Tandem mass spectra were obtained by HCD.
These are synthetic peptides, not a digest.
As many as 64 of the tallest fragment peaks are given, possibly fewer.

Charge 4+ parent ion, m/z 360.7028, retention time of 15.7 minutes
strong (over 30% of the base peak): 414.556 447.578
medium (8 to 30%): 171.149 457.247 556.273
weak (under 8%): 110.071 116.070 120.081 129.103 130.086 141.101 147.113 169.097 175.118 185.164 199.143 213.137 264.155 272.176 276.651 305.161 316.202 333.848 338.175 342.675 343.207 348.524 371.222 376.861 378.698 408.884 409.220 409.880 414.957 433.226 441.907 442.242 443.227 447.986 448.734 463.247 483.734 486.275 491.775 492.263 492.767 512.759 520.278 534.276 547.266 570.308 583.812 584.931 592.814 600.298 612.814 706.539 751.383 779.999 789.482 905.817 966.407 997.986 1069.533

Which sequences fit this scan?
#1 VVLSRERPC(cam)PAR - 98%

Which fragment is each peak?
internal PA-CO at 141.101, internal PA at 169.097, a2 at 171.149, y1 at 175.118, b2 at 199.143, y3 at 343.207, y9 3+ at 376.861, y6 2+ at 378.698, y10 3+ at 414.556, y7 2+ at 443.227, y11 3+ at 447.578, y8-NH3 2+ at 512.759, y9-NH3 2+ at 556.273, y5 at 600.298, y10-NH3 2+ at 612.814

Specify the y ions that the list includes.
y1, y3, y5, y6, y7, y9, y10 and y11.